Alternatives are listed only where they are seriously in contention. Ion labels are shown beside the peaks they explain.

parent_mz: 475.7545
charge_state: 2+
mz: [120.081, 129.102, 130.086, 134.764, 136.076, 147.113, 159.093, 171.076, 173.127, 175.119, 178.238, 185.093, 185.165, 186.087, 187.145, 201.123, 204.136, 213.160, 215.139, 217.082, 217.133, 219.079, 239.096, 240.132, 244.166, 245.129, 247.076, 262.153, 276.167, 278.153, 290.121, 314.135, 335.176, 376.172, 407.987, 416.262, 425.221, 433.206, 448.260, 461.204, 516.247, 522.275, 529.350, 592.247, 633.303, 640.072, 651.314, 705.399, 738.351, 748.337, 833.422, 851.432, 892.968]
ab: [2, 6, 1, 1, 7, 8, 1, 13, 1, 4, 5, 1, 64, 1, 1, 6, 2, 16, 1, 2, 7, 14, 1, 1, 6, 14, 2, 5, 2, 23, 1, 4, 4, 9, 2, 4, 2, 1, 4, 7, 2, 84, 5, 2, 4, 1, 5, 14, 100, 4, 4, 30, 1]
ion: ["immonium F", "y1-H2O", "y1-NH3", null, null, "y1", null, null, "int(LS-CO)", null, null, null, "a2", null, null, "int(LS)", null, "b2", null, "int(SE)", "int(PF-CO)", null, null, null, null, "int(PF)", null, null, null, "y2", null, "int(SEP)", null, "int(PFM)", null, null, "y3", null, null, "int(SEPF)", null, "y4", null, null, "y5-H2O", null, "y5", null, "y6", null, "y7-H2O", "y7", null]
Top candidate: VLSEPFMK (near certain, 99%)
Mods: none
Precursor mass error: +0.2 ppm
Neutral mass: 949.494 Da

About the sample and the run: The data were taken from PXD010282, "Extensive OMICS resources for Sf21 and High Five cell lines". The study's record names Spodoptera frugiperda and Trichoplusia ni. Recorded for this sample: strain: High Five; material: cells; extract: tryptic peptides, high pH reversed-phase prefractionated; method: MaxQuant Andromeda peak list, HCD FTMS. Proteins were subjected to digestion with trypsin. Processing: isotope clusters collapsed and converted to charge 1; other peaks left as measured.